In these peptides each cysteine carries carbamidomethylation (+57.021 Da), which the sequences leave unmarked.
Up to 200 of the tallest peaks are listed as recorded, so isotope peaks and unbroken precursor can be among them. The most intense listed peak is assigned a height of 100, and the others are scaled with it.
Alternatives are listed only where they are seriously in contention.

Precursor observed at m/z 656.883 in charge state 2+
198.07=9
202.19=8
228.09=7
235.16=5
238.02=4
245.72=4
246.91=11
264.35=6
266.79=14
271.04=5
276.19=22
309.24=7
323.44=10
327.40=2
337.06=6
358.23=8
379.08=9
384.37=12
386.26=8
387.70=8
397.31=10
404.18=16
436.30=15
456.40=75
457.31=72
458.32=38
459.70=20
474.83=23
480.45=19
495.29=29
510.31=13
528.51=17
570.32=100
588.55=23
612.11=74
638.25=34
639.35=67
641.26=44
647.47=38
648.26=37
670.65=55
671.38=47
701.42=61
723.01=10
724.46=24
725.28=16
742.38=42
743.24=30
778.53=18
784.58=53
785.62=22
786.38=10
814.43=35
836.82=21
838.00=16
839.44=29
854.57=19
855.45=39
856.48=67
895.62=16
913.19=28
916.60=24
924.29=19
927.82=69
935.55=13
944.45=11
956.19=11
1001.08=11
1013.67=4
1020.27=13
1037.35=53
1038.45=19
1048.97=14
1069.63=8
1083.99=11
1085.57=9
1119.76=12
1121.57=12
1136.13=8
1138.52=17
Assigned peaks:
* 276.19 = y2
* 701.42 = y6
* 814.43 = y7
* 927.82 = y8
* 386.26 = b4
* 612.11 = b6
* 924.29 = b9
* 1037.35 = b10
* 1138.52 = b11
* 1121.57 = b11-NH3
* 202.19 = a2
* 358.23 = a4
* 647.47 = p-H2O 2+
* 1038.45 = b10 isotope
Top candidate: NDGVLLLQALTR (prob. 90%)
Mods: none | Formula: C57H101N17O18 | Calculated mass: 1311.7510 Da | Share of listed intensity explained: 23% | Bond coverage: 6 of 11 | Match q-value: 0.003 | Protein match: General vesicular transport factor p115 (USO1, O60763) | Protein positions: 184-195

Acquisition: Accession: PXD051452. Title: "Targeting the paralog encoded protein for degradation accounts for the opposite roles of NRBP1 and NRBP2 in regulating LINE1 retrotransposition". Organism: Homo sapiens. CHAPS lysis, anti-NRBP1/2 or IgG immunoprecipitation on Protein G Dynabeads, 4–12% Bis-Tris gel, in-gel trypsin digestion; nanoLC C18 on LTQ Orbitrap XL (TOP5) or Orbitrap Elite (TOP25), data-dependent acquisition. Sample details: strain: MCF-7; material: cells; extract: immunoprecipitate, in-gel trypsin digest. Digestion was done with trypsin. Fragment m/z values are accurate only to about 0.5.